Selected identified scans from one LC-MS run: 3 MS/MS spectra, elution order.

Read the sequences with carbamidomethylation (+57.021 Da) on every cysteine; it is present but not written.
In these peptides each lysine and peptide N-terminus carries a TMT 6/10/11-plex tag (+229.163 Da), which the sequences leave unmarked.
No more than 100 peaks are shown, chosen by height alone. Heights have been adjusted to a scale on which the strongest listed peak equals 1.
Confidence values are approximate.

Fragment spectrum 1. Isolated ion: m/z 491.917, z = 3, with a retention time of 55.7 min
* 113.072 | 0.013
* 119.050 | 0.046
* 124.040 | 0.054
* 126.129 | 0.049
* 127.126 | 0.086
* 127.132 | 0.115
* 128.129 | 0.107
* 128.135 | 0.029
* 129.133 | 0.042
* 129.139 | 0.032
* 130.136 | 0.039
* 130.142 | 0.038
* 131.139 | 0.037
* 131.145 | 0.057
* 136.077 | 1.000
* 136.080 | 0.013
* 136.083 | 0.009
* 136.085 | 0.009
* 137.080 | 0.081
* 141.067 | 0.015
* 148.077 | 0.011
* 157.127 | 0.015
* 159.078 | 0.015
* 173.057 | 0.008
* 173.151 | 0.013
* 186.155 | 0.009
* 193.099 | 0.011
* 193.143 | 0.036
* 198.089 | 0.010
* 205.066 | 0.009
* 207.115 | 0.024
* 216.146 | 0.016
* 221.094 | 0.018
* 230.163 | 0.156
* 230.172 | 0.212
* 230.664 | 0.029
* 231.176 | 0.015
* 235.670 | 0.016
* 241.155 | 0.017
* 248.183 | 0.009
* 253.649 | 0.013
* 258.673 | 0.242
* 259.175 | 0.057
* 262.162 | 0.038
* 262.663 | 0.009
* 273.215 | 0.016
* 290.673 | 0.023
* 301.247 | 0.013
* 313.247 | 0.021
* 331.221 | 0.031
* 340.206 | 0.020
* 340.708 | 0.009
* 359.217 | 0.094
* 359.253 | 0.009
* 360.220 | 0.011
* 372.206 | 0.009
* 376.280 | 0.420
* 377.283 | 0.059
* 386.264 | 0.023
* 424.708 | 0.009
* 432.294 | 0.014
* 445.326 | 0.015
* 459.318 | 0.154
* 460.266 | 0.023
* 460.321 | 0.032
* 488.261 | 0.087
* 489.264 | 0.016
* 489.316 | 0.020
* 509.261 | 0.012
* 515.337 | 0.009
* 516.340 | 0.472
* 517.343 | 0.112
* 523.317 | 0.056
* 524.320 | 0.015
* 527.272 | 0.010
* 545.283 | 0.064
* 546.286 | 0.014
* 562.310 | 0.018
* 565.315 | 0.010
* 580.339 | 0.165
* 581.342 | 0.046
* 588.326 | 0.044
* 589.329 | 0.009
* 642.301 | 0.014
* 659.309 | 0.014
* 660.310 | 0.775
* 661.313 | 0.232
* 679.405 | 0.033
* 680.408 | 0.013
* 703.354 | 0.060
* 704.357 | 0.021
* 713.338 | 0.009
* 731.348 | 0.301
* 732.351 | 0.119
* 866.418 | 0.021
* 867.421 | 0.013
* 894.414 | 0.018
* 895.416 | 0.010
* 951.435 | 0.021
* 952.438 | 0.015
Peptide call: EEGDAYGM[+15.9949]K
How sure: firm, 99%
Mods: oxidation on M8
Measured neutral mass: 1472.729 Da
Residues whose order the peaks leave open: none
Matched peaks: 376.280 -> y1, 523.317 -> y2, 262.162 -> y2^2+, 580.339 -> y3, 290.673 -> y3^2+, 372.206 -> y4^2+, 359.217 -> b1, 488.261 -> b2, 545.283 -> b3, 660.310 -> b4, 731.348 -> b5, 894.414 -> b6, 951.435 -> b7, 359.253 -> y1-NH3, 459.318 -> y2-CH4SO, 230.163 -> y2-CH4SO^2+, 253.649 -> y2-NH3^2+, 516.340 -> y3-CH4SO, 258.673 -> y3-CH4SO^2+, 679.405 -> y4-CH4SO, 340.206 -> y4-CH4SO^2+, 527.272 -> b3-H2O, 642.301 -> b4-H2O, 713.338 -> b5-H2O, 331.221 -> a1, 460.266 -> a2, 703.354 -> a5, 866.418 -> a6, 173.057 -> int. GD, 193.099 -> int. YG-CO, 205.066 -> int. GM[+15.9949], 221.094 -> int. YG, 136.077 -> Imm-Y, 230.172 -> cleaved tag, 126.129 -> reporter ion, 127.126 -> reporter ion, 127.132 -> reporter ion, 128.129 -> reporter ion, 128.135 -> reporter ion, 129.133 -> reporter ion, 129.139 -> reporter ion, 130.136 -> reporter ion, 130.142 -> reporter ion, 131.139 -> reporter ion, 131.145 -> reporter ion, 230.664 -> y2-CH4SO^2+ isotope, 231.176 -> cleaved tag isotope, 259.175 -> y3-CH4SO^2+ isotope, 262.663 -> y2^2+ isotope, 340.708 -> y4-CH4SO^2+ isotope, 360.220 -> b1 isotope, 377.283 -> y1 isotope, 460.321 -> y2-CH4SO isotope, 489.264 -> b2 isotope, 517.343 -> y3-CH4SO isotope, 524.320 -> y2 isotope, 546.286 -> b3 isotope, 581.342 -> y3 isotope, 661.313 -> b4 isotope, 680.408 -> y4-CH4SO isotope, 704.357 -> a5 isotope, 732.351 -> b5 isotope, 867.421 -> a6 isotope, 895.416 -> b6 isotope, 952.438 -> b7 isotope

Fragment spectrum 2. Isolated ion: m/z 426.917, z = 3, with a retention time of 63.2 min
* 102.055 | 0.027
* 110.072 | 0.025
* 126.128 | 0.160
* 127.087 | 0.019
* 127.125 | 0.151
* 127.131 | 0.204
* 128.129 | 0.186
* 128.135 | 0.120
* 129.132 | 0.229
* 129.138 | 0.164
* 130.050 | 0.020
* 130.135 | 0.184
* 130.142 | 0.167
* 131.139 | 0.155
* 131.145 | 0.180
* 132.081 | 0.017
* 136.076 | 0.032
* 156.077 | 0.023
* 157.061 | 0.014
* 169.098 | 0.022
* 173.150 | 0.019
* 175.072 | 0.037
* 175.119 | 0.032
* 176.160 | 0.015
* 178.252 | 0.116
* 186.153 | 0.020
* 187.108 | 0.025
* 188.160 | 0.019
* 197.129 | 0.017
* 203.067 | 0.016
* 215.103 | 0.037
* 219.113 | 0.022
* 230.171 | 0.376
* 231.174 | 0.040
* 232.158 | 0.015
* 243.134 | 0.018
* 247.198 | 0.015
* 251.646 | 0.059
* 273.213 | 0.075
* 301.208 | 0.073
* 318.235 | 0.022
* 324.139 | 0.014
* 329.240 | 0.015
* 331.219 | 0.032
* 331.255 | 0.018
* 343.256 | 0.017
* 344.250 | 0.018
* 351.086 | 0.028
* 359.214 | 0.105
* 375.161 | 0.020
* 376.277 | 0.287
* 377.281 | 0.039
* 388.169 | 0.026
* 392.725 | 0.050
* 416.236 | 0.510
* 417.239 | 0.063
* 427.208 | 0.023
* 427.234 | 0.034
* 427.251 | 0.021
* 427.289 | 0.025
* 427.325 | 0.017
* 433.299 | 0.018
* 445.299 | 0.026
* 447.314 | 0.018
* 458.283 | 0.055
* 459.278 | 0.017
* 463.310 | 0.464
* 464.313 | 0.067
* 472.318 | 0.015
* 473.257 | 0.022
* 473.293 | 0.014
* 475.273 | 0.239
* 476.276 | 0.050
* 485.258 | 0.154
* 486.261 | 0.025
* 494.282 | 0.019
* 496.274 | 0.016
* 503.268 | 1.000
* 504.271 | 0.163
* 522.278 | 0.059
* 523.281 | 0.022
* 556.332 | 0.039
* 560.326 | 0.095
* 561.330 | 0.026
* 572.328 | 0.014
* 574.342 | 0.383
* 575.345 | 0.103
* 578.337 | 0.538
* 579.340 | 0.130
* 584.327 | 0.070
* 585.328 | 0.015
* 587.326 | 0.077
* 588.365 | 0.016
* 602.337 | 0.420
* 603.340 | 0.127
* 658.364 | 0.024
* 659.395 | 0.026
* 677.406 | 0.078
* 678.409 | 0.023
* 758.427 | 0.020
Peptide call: ADSVVDSK
How sure: firm, 99%
Mods: only the fixed ones
Measured neutral mass: 1277.729 Da
Residues whose order the peaks leave open: none
Matched peaks: 376.277 -> y1, 463.310 -> y2, 232.158 -> y2^2+, 578.337 -> y3, 677.406 -> y4, 301.208 -> b1, 416.236 -> b2, 503.268 -> b3, 602.337 -> b4, 445.299 -> y2-H2O, 560.326 -> y3-H2O, 659.395 -> y4-H2O, 485.258 -> b3-H2O, 584.327 -> b4-H2O, 273.213 -> a1, 475.273 -> a3, 574.342 -> a4, 169.098 -> int. SV-H2O, 175.072 -> int. DS-CO, 187.108 -> int. SV, 203.067 -> int. DS, 215.103 -> int. VD, 230.171 -> cleaved tag, 126.128 -> reporter ion, 127.125 -> reporter ion, 127.131 -> reporter ion, 128.129 -> reporter ion, 128.135 -> reporter ion, 129.132 -> reporter ion, 129.138 -> reporter ion, 130.135 -> reporter ion, 130.142 -> reporter ion, 131.139 -> reporter ion, 131.145 -> reporter ion, 231.174 -> cleaved tag isotope, 377.281 -> y1 isotope, 417.239 -> b2 isotope, 464.313 -> y2 isotope, 476.276 -> a3 isotope, 486.261 -> b3-H2O isotope, 504.271 -> b3 isotope, 561.330 -> y3-H2O isotope, 575.345 -> a4 isotope, 579.340 -> y3 isotope, 585.328 -> b4-H2O isotope, 603.340 -> b4 isotope, 678.409 -> y4 isotope

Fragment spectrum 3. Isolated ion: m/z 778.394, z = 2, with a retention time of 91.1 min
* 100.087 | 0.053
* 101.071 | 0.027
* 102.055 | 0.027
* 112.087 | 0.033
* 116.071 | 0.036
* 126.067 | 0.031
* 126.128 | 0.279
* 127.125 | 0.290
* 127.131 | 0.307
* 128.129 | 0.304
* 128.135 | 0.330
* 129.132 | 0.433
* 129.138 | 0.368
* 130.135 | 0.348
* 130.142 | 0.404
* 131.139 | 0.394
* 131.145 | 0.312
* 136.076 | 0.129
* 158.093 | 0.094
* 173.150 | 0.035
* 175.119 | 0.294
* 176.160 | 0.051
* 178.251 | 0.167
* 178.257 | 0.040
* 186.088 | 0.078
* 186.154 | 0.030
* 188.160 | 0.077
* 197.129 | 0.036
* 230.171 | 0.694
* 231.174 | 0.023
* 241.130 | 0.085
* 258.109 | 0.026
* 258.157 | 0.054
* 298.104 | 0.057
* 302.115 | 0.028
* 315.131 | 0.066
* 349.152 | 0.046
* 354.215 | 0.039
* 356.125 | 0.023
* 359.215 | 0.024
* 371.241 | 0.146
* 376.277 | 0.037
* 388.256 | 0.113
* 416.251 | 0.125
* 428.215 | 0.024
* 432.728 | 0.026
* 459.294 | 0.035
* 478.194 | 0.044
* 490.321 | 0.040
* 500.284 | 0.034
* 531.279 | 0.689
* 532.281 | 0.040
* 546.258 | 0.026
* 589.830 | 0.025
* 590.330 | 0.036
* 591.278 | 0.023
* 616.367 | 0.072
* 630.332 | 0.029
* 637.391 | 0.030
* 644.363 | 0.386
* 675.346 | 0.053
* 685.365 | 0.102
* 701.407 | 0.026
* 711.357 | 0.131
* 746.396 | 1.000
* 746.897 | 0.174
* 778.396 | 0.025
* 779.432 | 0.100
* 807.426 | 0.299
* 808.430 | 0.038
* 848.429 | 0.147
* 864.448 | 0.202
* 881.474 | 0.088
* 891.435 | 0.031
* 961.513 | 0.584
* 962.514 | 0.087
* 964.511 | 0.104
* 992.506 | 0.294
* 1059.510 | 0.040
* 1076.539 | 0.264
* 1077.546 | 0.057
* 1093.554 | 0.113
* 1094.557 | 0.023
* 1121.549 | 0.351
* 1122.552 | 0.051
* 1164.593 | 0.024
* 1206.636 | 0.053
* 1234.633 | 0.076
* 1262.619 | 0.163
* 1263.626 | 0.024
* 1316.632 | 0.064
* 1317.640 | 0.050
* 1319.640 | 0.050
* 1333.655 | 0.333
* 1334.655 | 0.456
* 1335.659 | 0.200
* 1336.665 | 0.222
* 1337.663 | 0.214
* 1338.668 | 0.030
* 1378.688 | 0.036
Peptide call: WDLYGQELM[+15.9949]R
How sure: firm, 99%
Mods: oxidation on M9
Measured neutral mass: 1554.773 Da
Residues whose order the peaks leave open: none
Matched peaks: 175.119 -> y1, 416.251 -> b1, 531.279 -> b2, 644.363 -> b3, 807.426 -> b4, 864.448 -> b5, 992.506 -> b6, 1121.549 -> b7, 1234.633 -> b8, 158.093 -> y1-NH3, 258.157 -> y2-CH4SO, 371.241 -> y3-CH4SO, 500.284 -> y4-CH4SO, 685.365 -> y6-CH4SO, 848.429 -> y7-CH4SO, 961.513 -> y8-CH4SO, 1076.539 -> y9-CH4SO, 388.256 -> a1, 616.367 -> a3, 779.432 -> a4, 964.511 -> a6, 1093.554 -> a7, 1206.636 -> a8, 746.396 -> prec-CH4SO^2+, 778.396 -> prec^2+, 315.131 -> int. GQE, 349.152 -> int. YGQ, 428.215 -> int. GQEL, 478.194 -> int. YGQE, 101.071 -> Imm-Q, 102.055 -> Imm-E, 112.087 -> Imm-R-NH3, 136.076 -> Imm-Y, 230.171 -> cleaved tag, 126.128 -> reporter ion, 127.125 -> reporter ion, 127.131 -> reporter ion, 128.129 -> reporter ion, 128.135 -> reporter ion, 129.132 -> reporter ion, 129.138 -> reporter ion, 130.135 -> reporter ion, 130.142 -> reporter ion, 131.139 -> reporter ion, 131.145 -> reporter ion, 231.174 -> cleaved tag isotope, 532.281 -> b2 isotope, 746.897 -> prec-CH4SO^2+ isotope, 808.430 -> b4 isotope, 962.514 -> y8-CH4SO isotope, 1077.546 -> y9-CH4SO isotope, 1094.557 -> a7 isotope, 1122.552 -> b7 isotope

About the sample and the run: Sample species: Desulfitobacterium hafniense DCB-2. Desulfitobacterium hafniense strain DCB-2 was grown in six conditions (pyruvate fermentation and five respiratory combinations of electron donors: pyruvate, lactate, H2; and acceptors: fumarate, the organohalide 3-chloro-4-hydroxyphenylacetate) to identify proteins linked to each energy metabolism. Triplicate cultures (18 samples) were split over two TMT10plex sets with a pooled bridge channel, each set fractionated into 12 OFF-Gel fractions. The sample: strain: DCB-2; material: cells; extract: OFF-Gel peptide fraction; fraction: 01. Proteins were digested with trypsin. Note that the data were acquired on Orbitrap Fusion Lumos with HCD fragmentation.